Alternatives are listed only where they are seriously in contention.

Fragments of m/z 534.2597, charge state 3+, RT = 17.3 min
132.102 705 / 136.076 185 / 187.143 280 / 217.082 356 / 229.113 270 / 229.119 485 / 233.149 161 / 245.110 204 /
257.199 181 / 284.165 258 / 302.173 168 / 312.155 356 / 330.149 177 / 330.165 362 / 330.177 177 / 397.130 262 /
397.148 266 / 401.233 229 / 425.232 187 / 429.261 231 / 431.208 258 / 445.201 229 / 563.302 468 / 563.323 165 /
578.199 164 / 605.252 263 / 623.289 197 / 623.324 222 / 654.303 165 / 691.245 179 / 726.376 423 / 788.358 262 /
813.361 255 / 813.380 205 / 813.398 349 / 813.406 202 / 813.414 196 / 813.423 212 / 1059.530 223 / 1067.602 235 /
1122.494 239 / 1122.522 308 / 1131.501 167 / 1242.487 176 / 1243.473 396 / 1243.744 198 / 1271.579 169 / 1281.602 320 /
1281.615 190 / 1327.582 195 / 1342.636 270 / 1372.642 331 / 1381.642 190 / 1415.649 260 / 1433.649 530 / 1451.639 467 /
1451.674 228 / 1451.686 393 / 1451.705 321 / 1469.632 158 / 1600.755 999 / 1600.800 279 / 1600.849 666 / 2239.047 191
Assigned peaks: 1600.755 (precursor) | 132.102 (y(1)) | 229.119 (b(2)) | 563.302 (y(5)) | 1451.639 (b(13)-H2O) | 726.376 (y(6)) | 330.165 (b(3)) | 312.155 (b(3)-H2O) | 813.398 (y(7)) | 1372.642 (y(12)) | 1281.602 (b(11)) | 788.358 (b(7)) | 425.232 (b(4)-H2O) | 136.076 (imm. Y) | 1271.579 (y(11)) | 302.173 (a(3)) | 233.149 (y(2))
Shortlist:
1. LDTLSEESYKDSTL, high
Modifications: none | Chemical formula: C68H109N15O29 | Theoretical neutral mass: 1599.7516 Da | Precursor error: +3.6 ppm | Matched intensity: 36% | Bond coverage: 8 of 13 | Observed mass: 1599.757 Da

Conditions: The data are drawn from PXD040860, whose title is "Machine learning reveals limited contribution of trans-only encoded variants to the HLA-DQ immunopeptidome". Source species: Homo sapiens. Sample conditions: run type: fraction series; material: HLA-homozygous B lymphoblastoid cells; medium: RPMI with 15% fetal bovine serum and sodium pyruvate; extract: HLA-DQ-bound peptides (SPVL3 antibody affinity eluate); fraction: RP-HPLC fraction 20. Digestion protocol: none (no protease). Analysis was carried out on TripleTOF 5600.